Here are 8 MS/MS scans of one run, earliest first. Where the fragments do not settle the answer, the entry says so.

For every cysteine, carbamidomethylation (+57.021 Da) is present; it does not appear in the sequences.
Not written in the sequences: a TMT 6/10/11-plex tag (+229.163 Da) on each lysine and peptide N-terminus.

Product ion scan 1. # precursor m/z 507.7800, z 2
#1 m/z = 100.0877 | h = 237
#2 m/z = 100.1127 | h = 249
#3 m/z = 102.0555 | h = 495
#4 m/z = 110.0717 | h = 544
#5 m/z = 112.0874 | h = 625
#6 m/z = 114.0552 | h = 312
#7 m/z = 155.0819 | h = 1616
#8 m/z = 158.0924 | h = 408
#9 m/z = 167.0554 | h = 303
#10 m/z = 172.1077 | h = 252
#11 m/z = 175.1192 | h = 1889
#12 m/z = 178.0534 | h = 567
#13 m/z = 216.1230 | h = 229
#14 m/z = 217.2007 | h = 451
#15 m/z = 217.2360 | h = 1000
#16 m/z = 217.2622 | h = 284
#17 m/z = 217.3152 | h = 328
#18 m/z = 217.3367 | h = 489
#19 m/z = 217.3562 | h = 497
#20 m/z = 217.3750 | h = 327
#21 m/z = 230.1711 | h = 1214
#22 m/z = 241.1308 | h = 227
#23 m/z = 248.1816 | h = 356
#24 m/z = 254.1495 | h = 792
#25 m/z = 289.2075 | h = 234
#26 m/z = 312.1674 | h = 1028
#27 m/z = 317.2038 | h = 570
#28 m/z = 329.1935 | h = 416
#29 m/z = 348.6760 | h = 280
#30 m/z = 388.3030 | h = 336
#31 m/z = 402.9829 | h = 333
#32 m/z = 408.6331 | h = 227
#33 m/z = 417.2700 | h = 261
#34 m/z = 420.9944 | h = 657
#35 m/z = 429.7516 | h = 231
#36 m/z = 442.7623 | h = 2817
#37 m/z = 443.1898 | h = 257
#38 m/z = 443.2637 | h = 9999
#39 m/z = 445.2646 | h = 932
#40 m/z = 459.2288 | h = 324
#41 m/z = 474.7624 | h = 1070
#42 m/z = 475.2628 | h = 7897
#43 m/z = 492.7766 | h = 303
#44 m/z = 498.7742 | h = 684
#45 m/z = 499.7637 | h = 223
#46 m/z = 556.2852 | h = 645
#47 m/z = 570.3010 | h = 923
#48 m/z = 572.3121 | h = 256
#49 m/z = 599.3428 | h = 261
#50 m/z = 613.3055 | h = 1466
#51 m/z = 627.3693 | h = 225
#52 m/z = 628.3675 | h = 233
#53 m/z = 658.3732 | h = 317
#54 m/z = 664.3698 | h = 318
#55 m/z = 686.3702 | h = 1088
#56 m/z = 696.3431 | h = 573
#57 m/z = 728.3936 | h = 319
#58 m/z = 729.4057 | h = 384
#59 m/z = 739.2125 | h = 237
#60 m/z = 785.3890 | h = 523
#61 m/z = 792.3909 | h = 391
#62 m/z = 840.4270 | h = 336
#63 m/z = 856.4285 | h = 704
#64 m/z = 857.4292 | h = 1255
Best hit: SQPGSPGR (favoured, 65%)
Fragment matches:
112.0874  Imm-R-NH3
158.0924  y1-NH3
175.1192  y1
230.1711  whole tag
289.2075  a1
312.1674  y3-NH3
317.2038  b1
329.1935  y3
417.2700  a2
445.2646  b2
498.7742  precursor-H2O^2+
570.3010  y6
599.3428  b4
658.3732  a5
686.3702  b5

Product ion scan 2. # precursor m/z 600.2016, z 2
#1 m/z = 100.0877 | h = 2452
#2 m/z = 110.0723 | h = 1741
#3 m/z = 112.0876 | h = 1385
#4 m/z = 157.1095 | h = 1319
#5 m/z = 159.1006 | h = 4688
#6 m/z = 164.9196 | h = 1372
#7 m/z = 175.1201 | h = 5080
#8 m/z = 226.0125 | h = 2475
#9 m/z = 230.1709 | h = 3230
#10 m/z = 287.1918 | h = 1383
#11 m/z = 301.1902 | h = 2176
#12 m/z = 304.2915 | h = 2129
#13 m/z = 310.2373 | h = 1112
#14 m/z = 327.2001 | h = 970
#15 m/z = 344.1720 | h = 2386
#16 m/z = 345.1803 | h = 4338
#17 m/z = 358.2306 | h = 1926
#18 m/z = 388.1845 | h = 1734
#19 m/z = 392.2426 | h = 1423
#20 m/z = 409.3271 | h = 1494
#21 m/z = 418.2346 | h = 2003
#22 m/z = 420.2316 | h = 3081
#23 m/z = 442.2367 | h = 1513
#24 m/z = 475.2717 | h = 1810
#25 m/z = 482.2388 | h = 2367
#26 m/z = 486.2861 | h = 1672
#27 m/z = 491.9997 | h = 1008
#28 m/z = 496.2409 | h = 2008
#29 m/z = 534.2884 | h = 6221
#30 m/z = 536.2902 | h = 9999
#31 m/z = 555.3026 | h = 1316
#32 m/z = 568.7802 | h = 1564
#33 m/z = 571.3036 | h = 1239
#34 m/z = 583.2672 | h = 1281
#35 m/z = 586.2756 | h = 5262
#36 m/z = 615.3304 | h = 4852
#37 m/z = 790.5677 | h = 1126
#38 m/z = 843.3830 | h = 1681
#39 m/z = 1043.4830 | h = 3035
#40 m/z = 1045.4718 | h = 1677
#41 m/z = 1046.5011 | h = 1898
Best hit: none found

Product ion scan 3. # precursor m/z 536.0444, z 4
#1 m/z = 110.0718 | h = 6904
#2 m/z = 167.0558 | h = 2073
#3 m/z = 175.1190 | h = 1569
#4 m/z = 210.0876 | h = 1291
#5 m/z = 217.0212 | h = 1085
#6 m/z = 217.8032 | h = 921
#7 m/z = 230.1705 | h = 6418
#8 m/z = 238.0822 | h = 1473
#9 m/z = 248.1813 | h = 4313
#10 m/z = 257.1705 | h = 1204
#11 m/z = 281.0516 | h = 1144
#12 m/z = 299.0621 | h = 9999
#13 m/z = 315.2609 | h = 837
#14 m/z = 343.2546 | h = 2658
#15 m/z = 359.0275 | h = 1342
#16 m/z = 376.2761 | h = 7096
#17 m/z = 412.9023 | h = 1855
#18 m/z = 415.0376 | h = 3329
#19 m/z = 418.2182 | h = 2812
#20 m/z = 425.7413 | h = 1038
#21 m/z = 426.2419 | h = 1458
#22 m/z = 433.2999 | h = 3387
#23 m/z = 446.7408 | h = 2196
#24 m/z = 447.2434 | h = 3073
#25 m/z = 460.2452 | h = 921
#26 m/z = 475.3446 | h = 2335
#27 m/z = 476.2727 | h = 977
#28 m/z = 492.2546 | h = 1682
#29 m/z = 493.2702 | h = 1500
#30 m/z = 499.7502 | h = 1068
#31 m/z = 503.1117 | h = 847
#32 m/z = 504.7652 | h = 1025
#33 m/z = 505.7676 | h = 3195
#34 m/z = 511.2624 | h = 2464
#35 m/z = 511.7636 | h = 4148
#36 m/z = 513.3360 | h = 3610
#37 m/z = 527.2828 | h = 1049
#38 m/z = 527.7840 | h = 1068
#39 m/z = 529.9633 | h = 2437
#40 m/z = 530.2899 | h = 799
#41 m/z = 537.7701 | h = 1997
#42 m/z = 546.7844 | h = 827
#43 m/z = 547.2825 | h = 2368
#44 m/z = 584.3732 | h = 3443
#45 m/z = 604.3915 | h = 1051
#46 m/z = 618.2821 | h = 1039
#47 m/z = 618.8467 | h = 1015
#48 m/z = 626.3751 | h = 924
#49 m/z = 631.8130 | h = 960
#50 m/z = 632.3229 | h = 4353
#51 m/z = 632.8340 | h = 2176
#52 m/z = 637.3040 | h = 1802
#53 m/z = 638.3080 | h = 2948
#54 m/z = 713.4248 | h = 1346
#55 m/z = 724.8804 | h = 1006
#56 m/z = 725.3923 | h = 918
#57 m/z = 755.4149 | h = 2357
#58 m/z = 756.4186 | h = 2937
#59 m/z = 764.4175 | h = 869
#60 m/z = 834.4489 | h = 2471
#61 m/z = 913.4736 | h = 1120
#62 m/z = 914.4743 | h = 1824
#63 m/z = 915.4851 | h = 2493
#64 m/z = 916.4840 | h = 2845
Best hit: unknown

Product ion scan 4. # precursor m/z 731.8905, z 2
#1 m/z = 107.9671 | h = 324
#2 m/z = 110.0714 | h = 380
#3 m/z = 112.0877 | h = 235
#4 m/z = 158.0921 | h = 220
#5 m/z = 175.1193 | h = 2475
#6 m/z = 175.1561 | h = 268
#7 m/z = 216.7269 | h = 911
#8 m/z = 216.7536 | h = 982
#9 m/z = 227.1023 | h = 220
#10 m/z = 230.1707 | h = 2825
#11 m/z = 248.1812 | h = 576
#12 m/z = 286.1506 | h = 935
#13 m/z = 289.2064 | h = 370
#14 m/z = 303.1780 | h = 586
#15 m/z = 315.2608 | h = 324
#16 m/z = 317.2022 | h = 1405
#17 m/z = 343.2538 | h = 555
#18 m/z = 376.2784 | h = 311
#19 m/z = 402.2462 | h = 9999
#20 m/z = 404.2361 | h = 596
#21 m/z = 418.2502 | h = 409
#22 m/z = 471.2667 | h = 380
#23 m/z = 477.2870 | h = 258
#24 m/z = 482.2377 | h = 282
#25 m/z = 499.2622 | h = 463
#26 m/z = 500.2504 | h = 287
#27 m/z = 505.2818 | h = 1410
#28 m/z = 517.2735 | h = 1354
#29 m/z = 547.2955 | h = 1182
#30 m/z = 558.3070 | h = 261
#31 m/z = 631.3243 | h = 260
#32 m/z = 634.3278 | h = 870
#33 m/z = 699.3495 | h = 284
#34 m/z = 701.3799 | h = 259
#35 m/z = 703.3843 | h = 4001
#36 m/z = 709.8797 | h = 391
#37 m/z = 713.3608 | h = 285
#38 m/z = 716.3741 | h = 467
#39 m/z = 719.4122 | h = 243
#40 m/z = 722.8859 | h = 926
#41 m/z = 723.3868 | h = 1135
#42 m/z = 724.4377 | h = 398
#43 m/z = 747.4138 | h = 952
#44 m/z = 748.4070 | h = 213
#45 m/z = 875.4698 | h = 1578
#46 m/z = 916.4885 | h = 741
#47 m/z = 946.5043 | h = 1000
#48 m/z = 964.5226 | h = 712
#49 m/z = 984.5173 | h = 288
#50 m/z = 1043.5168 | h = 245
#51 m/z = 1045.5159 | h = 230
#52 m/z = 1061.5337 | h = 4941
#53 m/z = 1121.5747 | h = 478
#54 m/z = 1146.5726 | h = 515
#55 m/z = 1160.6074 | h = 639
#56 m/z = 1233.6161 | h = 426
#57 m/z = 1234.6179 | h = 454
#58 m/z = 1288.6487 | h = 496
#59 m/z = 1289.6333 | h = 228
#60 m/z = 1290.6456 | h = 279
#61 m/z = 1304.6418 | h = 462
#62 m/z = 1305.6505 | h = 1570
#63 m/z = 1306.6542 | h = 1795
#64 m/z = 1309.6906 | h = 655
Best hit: not identified

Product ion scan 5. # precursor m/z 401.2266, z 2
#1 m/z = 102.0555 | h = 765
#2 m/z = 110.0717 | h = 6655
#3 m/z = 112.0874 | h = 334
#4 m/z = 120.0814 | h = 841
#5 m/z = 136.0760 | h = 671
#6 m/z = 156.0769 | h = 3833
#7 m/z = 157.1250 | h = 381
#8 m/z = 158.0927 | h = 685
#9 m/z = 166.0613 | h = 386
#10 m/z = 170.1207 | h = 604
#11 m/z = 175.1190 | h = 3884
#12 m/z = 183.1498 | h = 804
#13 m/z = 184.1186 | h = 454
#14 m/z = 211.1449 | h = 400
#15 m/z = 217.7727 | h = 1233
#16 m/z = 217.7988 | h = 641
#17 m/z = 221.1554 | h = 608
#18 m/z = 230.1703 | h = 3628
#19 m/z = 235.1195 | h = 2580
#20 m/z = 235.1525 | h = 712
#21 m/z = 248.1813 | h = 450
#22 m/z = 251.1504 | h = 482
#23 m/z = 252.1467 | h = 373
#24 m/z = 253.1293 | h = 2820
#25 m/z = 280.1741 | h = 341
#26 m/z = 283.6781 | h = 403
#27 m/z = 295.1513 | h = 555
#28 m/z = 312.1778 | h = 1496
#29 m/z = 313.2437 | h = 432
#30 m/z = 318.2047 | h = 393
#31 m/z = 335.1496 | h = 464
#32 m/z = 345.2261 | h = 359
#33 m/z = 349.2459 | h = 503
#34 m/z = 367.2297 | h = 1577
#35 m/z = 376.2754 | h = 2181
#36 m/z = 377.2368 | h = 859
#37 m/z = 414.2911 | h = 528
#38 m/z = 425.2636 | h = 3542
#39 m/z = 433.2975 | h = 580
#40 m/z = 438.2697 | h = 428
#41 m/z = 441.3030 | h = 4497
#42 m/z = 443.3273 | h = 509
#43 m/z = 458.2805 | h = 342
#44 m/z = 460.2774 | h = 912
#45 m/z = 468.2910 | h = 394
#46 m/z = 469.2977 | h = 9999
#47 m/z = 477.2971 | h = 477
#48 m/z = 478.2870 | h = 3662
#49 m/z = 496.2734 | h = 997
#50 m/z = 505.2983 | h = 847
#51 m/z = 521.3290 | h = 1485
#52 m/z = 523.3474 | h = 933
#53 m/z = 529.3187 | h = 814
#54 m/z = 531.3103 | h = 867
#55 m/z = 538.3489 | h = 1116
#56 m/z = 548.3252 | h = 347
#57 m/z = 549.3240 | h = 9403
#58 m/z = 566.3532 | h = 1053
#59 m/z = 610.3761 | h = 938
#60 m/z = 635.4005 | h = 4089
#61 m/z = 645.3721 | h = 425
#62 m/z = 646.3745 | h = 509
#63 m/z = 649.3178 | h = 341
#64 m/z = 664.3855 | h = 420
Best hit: no confident match

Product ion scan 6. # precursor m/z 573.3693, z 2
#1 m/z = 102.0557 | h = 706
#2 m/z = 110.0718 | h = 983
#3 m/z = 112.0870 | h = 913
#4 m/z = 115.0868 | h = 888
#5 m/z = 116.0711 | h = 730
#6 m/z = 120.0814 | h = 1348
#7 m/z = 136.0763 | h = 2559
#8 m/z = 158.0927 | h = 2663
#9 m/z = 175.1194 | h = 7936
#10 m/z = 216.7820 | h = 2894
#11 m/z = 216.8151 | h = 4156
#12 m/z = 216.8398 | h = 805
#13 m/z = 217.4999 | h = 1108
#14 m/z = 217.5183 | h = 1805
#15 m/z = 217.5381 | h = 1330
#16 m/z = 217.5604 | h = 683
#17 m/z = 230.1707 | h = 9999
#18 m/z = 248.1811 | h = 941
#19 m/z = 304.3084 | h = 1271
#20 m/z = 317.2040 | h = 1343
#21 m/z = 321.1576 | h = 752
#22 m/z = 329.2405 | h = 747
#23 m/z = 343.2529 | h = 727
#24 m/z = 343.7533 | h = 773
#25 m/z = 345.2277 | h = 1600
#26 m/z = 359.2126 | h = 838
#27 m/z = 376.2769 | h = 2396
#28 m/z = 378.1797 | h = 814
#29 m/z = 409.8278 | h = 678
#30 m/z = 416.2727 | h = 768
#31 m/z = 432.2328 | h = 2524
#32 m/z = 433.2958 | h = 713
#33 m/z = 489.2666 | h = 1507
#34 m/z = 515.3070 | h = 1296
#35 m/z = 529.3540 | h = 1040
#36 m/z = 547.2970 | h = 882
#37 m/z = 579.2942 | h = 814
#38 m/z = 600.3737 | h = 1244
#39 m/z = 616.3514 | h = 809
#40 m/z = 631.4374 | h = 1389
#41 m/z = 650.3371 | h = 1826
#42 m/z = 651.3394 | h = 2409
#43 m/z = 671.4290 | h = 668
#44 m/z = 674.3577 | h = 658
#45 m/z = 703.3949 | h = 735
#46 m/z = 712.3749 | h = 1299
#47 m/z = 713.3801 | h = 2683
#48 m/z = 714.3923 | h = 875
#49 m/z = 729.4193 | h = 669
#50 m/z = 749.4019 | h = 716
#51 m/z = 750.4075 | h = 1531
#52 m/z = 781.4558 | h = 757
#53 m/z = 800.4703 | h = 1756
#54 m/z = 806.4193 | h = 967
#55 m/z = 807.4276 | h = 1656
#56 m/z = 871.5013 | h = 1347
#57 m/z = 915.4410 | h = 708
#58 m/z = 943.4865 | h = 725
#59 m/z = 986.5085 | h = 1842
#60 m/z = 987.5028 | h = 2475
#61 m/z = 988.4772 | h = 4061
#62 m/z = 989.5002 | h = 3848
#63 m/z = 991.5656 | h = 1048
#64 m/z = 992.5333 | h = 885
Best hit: no reliable match

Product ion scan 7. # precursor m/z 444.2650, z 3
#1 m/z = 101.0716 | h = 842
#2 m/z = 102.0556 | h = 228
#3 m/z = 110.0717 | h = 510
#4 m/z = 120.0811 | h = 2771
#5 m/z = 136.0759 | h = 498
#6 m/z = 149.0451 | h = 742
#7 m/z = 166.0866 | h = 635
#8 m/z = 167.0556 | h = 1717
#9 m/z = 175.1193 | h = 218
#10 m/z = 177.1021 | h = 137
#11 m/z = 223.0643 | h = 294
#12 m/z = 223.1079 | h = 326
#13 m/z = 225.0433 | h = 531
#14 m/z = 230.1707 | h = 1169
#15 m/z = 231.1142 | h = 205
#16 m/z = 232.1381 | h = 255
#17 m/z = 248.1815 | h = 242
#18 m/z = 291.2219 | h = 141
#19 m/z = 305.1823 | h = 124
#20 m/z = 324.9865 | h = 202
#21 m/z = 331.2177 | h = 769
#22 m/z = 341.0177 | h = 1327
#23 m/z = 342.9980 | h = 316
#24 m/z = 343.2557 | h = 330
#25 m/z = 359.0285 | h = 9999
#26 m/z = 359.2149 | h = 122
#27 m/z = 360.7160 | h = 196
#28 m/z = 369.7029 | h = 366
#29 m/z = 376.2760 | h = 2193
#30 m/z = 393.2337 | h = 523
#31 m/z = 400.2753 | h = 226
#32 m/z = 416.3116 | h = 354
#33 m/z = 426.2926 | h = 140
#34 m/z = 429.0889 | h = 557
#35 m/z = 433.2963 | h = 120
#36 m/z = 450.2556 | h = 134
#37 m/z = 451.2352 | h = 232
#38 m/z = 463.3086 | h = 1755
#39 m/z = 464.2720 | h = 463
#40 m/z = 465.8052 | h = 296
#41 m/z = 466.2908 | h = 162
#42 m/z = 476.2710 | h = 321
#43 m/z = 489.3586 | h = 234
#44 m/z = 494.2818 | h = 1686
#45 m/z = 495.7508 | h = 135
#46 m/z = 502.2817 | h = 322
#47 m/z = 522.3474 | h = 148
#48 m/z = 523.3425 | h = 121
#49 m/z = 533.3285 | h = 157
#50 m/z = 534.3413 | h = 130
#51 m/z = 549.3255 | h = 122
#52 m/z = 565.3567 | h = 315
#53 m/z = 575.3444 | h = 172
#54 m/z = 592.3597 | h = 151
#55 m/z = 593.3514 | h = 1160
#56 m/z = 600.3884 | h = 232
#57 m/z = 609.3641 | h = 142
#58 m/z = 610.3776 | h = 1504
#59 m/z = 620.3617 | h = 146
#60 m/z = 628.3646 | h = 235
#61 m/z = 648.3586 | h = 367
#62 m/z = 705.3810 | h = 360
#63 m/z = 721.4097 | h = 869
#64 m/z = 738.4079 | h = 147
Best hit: YTVQFSK (probable, 90%)
Modified residues: only the fixed ones | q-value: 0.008 | Order not fixed by the main ion series: none
Fragment matches:
101.0716  Imm-Q
120.0811  Imm-F
136.0759  Imm-Y
230.1707  whole tag
360.7160  y4-H2O^2+
376.2760  y1
393.2337  b1
463.3086  y2
466.2908  a2
476.2710  b2-H2O
494.2818  b2
565.3567  a3
575.3444  b3-H2O
593.3514  b3
610.3776  y3
721.4097  b4

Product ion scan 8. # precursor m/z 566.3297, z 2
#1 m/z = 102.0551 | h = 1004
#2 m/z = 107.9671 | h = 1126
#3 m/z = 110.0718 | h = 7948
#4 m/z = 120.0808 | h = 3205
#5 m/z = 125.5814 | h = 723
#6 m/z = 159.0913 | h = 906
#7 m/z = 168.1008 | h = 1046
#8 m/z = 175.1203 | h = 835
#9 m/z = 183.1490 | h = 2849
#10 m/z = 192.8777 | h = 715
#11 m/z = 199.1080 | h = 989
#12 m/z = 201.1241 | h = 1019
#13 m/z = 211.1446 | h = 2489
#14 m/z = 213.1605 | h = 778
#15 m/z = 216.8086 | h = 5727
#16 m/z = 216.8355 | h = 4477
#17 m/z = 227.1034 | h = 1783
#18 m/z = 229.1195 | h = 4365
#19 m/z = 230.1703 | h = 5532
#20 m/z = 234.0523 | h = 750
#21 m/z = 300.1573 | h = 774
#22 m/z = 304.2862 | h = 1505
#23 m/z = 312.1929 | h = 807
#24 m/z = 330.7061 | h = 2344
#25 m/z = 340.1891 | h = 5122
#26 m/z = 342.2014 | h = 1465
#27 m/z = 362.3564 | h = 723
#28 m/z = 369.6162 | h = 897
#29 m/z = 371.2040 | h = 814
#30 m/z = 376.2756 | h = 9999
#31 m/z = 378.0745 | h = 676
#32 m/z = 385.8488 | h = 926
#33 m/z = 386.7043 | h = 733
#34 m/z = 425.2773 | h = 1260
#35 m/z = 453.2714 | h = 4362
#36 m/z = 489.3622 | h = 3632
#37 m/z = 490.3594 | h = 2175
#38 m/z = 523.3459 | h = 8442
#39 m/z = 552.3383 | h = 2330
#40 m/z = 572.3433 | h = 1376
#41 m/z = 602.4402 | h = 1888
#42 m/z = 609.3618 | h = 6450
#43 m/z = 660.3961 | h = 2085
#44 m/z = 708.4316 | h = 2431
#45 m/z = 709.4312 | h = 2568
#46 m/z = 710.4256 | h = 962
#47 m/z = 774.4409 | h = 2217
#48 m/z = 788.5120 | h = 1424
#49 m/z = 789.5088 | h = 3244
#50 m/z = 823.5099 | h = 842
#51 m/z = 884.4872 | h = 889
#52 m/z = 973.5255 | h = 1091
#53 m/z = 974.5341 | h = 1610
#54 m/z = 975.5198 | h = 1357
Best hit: no peptide assigned

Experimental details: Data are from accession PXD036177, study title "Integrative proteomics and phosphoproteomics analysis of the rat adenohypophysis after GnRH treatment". Source organism: Rattus norvegicus. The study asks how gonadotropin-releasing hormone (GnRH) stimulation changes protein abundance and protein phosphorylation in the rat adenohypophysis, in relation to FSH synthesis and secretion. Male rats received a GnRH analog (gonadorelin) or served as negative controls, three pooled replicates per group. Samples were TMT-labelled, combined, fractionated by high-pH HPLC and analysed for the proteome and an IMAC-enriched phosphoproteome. The sample: material: adenohypophysis; multiplexed conditions: negative control and GnRH (gonadorelin) treated. Protease: trypsin. Fragmentation: HCD; instrument: Q Exactive HF.